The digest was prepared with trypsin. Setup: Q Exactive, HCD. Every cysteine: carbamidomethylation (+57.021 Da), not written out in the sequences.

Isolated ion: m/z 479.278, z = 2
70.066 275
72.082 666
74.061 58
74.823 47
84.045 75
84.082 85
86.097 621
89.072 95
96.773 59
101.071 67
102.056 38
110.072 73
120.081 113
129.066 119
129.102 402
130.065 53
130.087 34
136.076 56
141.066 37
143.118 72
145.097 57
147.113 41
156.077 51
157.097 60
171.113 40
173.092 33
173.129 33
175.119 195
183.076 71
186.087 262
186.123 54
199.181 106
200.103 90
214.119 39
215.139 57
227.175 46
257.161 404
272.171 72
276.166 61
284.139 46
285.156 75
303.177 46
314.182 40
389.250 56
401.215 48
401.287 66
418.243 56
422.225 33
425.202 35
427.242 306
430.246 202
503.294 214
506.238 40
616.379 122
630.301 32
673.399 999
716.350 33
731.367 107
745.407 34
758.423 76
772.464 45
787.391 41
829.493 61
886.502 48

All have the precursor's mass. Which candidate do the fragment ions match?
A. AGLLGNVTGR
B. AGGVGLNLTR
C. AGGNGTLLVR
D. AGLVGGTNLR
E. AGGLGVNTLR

B, that is, AGGVGLNLTR. Count of matched b and y ions: 4 for A, 12 for B, 6 for C, 5 for D and 8 for E.

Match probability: 99%
Ion assignments: {"y1+ +R": 175.119, "y2+ +T": 276.166, "y3+ +L": 389.250, "y4+ +N": 503.294, "y5+ +L": 616.379, "y6+ +G": 673.399, "y7+ +V": 772.464, "y8+ +G": 829.493, "y9+ +G": 886.502, "b2+ +AG": 129.066, "b3+ +G": 186.087, "b4+ +V": 285.156, "a2+": 101.071, "a4+": 257.161, "int GV-CO": 129.102, "int GL-CO": 143.118, "int GV": 157.097, "int GL": 171.113, "int GGV": 214.119, "int LT": 215.139, "immonium V": 72.082, "immonium T": 74.061, "immonium L/I": 86.097}